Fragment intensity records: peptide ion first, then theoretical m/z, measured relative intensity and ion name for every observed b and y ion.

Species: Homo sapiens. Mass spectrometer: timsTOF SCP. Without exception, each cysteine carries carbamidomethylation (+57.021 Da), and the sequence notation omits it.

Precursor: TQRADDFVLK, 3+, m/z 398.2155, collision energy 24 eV
807.425 100.0 y7
546.296 99.2 y9^2
687.306 80.2 b6
260.197 77.8 y2
482.267 76.2 y8^2
386.215 73.0 b3
359.265 72.2 y3
572.279 71.4 b5
506.334 70.7 y4
621.361 61.9 y5
834.374 34.9 b7
933.442 24.6 b8

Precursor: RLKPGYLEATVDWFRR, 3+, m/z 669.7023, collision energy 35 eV
664.368 100.0 y4
332.688 76.3 y4^2
805.410 71.1 y13^2
358.216 65.9 b6^2
916.994 61.9 b15^2
756.883 52.6 y12^2
525.778 41.6 y8^2
779.395 38.7 y5
414.758 33.0 b7^2
878.463 14.5 y6

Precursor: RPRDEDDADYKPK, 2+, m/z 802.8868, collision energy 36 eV
535.324 100.0 y4
525.289 61.3 b4
650.351 58.0 y5
254.161 57.5 b2
769.359 53.6 b6
1233.513 45.8 b10
884.386 31.5 b7
836.415 13.3 y7

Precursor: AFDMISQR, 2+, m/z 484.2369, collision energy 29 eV
390.210 100.0 y3
634.334 89.7 y5
749.361 84.1 y6
503.294 74.8 y4
334.140 63.6 b3
896.429 47.7 y7

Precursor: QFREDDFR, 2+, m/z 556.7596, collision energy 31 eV
322.187 100.0 y2
791.332 43.2 b6
552.241 17.3 y4
432.235 14.6 b3
938.400 13.3 b7
681.284 11.8 y5
561.278 11.6 b4
676.305 11.5 b5
437.214 1.4 y3

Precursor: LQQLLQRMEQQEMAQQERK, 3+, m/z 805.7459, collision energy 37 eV
634.843 100.0 b10^2
380.209 89.5 y6^2
483.293 87.1 b4
370.208 86.3 b3
303.214 79.1 y2
763.393 75.8 b12^2
698.872 73.4 b11^2
1087.544 69.3 y17^2
688.374 67.7 y5
910.431 62.9 y14^2
1019.494 60.5 y8
1147.552 60.5 y9
966.973 52.4 y15^2
890.451 38.7 y7
928.461 34.7 b15^2
1023.515 33.9 y16^2
759.411 31.4 y6
432.257 22.6 y3

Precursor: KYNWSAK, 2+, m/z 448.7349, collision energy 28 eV
768.367 100.0 y6
491.261 54.8 y4
605.304 43.5 y5
305.182 41.0 y3
406.208 35.5 b3
218.150 33.4 y2
750.357 29.3 b6
592.288 26.9 b4
679.320 25.2 b5

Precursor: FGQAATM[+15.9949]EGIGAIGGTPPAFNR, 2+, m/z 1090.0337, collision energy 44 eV
701.373 100.0 y6
475.230 79.1 b5
859.442 69.3 y8
576.278 61.8 b6
507.267 52.7 y4
1263.604 47.9 b13
604.320 39.8 y5
916.464 39.3 y9
1029.548 39.3 y10
333.156 38.2 b3
909.377 38.2 b9
1100.585 35.5 y11
404.193 27.4 b4
1022.461 27.4 b10
802.421 25.8 y7
436.230 24.2 y3
1079.483 24.2 b11
723.313 21.0 b7
1150.520 20.4 b12
1157.606 20.4 y12
1478.694 14.0 b16
852.356 11.8 b8
1377.647 11.3 b15
289.162 7.0 y2

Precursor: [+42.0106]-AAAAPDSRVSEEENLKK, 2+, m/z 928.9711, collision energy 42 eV
275.208 100.0 y2
631.377 95.9 y5
502.335 81.1 y4
760.420 75.7 y6
968.480 60.8 b10

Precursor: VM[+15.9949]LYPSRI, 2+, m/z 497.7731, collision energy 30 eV
472.288 100.0 y4
748.435 62.2 y6
247.111 52.9 b2
360.195 52.0 b3
635.351 39.6 y5
895.471 14.2 y7

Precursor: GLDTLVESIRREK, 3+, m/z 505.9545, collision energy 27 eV
615.862 100.0 y10^2
565.338 91.9 y9^2
459.262 76.6 y7^2
394.741 62.9 y6^2
508.796 61.3 y8^2
387.187 57.7 b4
673.375 48.8 y11^2
286.140 33.9 b3
1129.669 31.4 y9
432.257 20.2 y3
588.358 13.7 y4

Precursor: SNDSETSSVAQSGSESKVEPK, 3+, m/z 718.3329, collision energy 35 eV
810.907 100.0 y16^2
623.817 91.2 y12^2
687.404 80.4 y6
317.109 78.5 b3
875.429 77.8 y17^2
480.753 75.3 y9^2
452.243 74.1 y8^2
673.352 73.4 y13^2
716.868 70.9 y14^2
588.299 69.6 y11^2
1033.480 64.6 y20^2
404.141 63.9 b4
244.166 60.7 y2
918.945 58.8 y18^2
721.263 57.0 b7
524.269 54.4 y10^2
634.231 52.5 b6
760.384 52.5 y15^2
1047.532 51.3 y10
600.372 50.6 y5
955.417 50.0 b19^2
472.277 48.7 y4
978.401 46.2 b10
907.364 43.0 b9
533.184 42.4 b5
1106.460 41.8 b11
903.478 39.9 y8
373.208 34.8 y3
960.500 26.0 y9
808.296 21.5 b8
1432.728 17.7 y14
976.458 12.7 y19^2
1246.627 5.7 y12

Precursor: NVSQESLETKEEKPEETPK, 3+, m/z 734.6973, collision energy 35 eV
994.987 100.0 y17^2
700.351 50.3 y6
350.679 48.2 y6^2
658.341 47.5 y11^2
779.404 47.5 y13^2
822.920 37.9 y14^2
345.213 35.8 y3
558.252 32.3 b5
887.441 31.2 y15^2
301.151 29.1 b3
887.411 28.4 b8
474.256 26.2 y4
479.248 20.6 y8^2
828.446 19.9 y7
1086.531 18.1 y9
429.209 14.9 b4
957.489 14.9 y8
951.471 13.8 y16^2
414.727 11.7 y7^2